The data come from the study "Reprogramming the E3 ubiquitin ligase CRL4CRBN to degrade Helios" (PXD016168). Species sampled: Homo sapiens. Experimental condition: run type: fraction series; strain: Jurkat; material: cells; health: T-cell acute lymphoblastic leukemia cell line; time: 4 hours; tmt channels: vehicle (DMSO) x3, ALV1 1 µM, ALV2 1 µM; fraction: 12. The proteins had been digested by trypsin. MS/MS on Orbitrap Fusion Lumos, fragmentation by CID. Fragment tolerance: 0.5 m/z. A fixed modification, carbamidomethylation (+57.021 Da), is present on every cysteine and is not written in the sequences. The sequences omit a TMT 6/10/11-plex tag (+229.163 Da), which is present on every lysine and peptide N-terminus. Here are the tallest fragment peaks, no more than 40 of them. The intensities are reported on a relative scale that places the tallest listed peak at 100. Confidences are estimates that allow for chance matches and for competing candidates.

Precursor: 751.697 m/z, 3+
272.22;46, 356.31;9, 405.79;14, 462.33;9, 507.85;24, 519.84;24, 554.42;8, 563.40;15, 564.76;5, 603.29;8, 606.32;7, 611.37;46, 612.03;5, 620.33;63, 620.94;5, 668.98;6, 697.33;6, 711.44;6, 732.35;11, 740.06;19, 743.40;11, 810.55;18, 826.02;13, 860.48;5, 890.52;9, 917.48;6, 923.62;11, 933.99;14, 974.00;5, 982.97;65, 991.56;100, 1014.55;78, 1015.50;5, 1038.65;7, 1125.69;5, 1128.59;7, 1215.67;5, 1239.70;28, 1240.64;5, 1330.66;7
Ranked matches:
#1 HCIAVIDSNPGQEESDPR (0.99)
Modified residues: only the fixed ones
Monoisotopic mass: 2252.0694 Da
From protein: Sentrin-specific protease 6 (SENP6, Q9GZR1)
Order taken from the database: H1-A4, P17-R18
Annotated peaks: 272.22 is y2; 356.31 is b4++; 405.79 is b5++; 462.33 is b6++; 507.85 is y9++; 519.84 is b7++; 554.42 is b8-H2O++; 563.40 is b8++; 564.76 is y10++; 603.29 is y5; 611.37 is b9-H2O++; 620.33 is b9++; 668.98 is b10++; 697.33 is b11++; 711.44 is b4; 732.35 is y6; 810.55 is b5; 826.02 is b13++; 860.48 is y7; 890.52 is b14++; 917.48 is y8; 923.62 is b6; 933.99 is b15++; 991.56 is b16++; 1014.55 is y9; 1015.50 is y9 isotope; 1038.65 is b7; 1125.69 is b8; 1128.59 is y10; 1215.67 is y11; 1239.70 is b9; 1240.64 is b9 isotope; 1330.66 is y12